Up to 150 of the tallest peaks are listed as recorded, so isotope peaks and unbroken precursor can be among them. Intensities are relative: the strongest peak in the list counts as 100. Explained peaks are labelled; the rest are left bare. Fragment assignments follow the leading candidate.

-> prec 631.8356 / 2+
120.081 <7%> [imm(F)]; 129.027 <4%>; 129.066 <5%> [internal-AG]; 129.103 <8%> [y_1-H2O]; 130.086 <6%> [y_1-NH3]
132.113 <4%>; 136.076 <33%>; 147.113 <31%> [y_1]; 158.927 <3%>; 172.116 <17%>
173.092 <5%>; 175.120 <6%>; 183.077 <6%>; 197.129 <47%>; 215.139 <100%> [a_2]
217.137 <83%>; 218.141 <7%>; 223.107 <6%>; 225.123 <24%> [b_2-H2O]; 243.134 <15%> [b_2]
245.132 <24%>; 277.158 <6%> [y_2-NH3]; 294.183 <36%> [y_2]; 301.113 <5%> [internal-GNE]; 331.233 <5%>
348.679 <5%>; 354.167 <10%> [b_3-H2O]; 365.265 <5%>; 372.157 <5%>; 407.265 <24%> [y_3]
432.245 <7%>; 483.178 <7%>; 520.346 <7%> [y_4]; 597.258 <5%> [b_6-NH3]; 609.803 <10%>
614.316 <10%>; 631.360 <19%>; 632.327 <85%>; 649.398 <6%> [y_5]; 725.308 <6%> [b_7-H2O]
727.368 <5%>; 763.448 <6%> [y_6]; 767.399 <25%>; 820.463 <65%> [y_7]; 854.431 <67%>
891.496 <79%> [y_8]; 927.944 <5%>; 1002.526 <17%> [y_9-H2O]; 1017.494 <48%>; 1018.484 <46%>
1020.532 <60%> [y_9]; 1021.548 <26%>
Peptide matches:
#1 EIEAGNELLFK - 99%
Calculated monoisotopic mass: 1261.6554 Da | Error: +1.0 ppm | Explained intensity: 46% | Backbone bonds with an ion: 9 of 10 | Source protein: Sister chromatid cohesion protein DCC1 (LOC113494265, A0A7E5VJ17) | Residues: 64-74 | Protein's organism: Trichoplusia ni | Residues the ladder does not order: E1-I2

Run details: The study covers Spodoptera frugiperda and Trichoplusia ni. Recorded for this sample: strain: High Five; material: cells; extract: tryptic peptides, high pH reversed-phase prefractionated; method: MaxQuant Andromeda peak list, HCD FTMS. Protease used: trypsin. Multiply charged fragments may be listed at their singly charged m/z, since the data were charge-deconvoluted.